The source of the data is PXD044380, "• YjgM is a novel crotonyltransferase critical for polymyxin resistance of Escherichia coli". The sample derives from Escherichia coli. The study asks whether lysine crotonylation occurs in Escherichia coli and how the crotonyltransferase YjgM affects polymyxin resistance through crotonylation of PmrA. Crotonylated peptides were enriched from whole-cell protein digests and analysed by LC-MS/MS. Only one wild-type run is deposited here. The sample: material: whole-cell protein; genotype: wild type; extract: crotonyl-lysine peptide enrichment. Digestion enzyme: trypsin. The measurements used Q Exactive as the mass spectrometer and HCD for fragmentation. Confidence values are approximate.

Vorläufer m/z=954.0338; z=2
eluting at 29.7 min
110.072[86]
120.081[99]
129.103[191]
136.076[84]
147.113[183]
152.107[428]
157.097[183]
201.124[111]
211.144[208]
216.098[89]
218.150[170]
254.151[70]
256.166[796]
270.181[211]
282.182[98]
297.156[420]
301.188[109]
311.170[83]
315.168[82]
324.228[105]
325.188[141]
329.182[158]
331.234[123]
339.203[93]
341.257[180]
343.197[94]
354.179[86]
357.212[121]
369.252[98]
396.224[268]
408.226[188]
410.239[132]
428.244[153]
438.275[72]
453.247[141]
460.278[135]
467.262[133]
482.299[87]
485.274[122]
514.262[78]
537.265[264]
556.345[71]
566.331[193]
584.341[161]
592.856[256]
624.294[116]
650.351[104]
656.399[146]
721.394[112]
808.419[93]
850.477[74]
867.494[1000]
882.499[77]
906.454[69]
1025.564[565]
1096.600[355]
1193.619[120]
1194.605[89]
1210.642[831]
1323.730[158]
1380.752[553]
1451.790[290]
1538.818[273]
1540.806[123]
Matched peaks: 147.113: y1; 218.150: y2; 331.234: y3; 460.278: y4; 656.399: y5; 867.494: y7; 1025.564: y9; 1096.600: y10; 1210.642: y11; 1323.730: y12; 1380.752: y13; 1451.790: y14; 1538.818: y15; 157.097: b2; 256.166: b3; 369.252: b4; 584.341: b7; 882.499: b10; 201.124: y2-NH3; 1193.619: y11-NH3; 438.275: b5-H2O; 566.331: b7-H2O; 129.103: a2; 341.257: a4; 556.345: a7; 216.098: int(SAG); 270.181: int(GVL); 311.170: int(NK(+68.03)); 329.182: int(LSAG); 357.212: int(GVLS); 408.226: int(PNK(+68.03)); 537.265: int(PNK(+68.03)E); 650.351: int(PNK(+68.03)EL)
Best hit: VGVLSAGINAASPNK(+68.03)ELAK [fairly confident]
Modifications: crotonylation on K15
Molecular formula: C84H143N23O27
Calculated mass: 1906.0524 Da
Explained intensity: 66%
From protein: Maltose/maltodextrin-binding periplasmic protein (malE, P0AEY0)
Location: 285-303
Species: Escherichia coli
Precursor neutral mass: 1906.053 Da
Residues the ladder does not order: V1-G2, A11-S12, P13-N14